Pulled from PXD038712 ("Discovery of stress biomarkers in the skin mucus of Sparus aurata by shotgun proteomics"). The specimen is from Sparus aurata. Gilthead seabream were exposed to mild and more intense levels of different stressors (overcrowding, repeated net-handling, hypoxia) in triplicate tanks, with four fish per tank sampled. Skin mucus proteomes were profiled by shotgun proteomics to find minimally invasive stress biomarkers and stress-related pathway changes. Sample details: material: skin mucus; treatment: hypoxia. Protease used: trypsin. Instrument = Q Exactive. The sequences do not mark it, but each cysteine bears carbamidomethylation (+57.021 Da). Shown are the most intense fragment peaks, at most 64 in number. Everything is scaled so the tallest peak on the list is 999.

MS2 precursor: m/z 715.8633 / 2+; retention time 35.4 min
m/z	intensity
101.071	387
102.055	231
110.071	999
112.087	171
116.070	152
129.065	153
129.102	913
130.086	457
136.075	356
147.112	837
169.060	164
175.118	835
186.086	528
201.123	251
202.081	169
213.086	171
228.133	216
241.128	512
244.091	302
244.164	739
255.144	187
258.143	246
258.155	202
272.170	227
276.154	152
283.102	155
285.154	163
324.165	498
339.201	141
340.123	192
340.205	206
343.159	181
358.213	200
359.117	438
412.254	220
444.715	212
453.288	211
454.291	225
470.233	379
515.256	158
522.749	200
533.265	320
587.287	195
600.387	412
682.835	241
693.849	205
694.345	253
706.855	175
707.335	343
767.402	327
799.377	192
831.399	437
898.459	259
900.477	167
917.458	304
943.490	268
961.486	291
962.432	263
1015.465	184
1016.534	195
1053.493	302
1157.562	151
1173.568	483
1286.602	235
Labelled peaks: 175.118 [y_1 +R], 533.265 [y_4 +ETQ], 961.486 [y_8], 1173.568 [y_10 +PD], 587.287 [y_10++], 258.155 [b_2 +TR], 470.233 [b_4 +PD], 898.459 [b_8], 515.256 [y_4-H2O], 241.128 [b_2-NH3], 706.855 [precursor-H2O++], 101.071 [Q immonium], 102.055 [E immonium], 112.087 [R-NH3 immonium]
Suggested sequence: TRPDLLSDETQR
Match probability: 0.90
Modified residues: none; Error: -2.8 ppm; Cleavages seen: 4 of 11; Source protein: Rho guanine nucleotide exchange factor (GEF) 1 (arhgef1, A0A671WCT3); Organism: Sparus aurata; Precursor neutral mass: 1429.712 Da; Residues the ladder does not order: T1-R2, P3-D4, L5-D8, E9-Q11